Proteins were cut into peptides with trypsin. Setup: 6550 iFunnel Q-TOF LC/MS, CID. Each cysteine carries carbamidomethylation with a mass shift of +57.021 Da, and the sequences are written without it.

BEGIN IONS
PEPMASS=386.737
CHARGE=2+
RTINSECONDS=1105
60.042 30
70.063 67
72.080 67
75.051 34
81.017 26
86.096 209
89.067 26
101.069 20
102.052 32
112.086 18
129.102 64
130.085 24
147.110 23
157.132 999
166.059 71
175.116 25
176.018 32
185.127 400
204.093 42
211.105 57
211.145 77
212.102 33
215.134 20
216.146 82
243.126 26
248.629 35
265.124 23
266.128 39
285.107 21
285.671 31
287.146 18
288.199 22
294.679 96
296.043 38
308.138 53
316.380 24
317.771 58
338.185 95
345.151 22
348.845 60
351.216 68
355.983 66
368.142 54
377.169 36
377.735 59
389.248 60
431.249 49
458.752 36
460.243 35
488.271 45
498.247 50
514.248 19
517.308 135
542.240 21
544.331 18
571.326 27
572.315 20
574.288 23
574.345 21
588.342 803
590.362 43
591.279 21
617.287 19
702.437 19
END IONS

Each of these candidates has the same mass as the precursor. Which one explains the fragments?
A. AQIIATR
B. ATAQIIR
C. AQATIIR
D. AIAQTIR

Final answer: D, AIAQTIR. Matched b and y ions: 2 for A, 3 for B, 3 for C and 8 for D.

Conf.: 99%
Assigned peaks: L/I immonium at 86.10, Q immonium at 101.07, R-NH3 immonium at 112.09, a2+ at 157.13, y1+ at 175.12, b2+ at 185.13, y5-H2O++ at 285.67, y2+ at 288.20, y5++ at 294.68, y6++ at 351.22, prec-H2O++ at 377.74, y3+ at 389.25, y4+ at 517.31, y5-NH3+ at 571.33, y5+ at 588.34